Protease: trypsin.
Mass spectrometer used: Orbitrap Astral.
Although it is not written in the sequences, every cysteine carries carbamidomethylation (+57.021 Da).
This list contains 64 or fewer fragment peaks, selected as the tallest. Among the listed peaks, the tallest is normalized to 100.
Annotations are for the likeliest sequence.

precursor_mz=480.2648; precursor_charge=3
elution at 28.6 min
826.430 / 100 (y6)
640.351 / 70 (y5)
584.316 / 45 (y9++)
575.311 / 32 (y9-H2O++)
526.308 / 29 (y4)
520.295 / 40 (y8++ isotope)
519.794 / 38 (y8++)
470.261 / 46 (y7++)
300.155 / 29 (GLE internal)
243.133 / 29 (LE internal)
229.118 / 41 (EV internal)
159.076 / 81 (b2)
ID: TGLEVIWNHITR 99%
Molecular formula: C65H103N19O18 | Monoisotopic mass: 1437.7728 Da | Error: -0.2 ppm | Explained intensity: 100% | Backbone bonds with an ion: 7 of 11 | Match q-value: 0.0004 | Observed mass: 1437.773 Da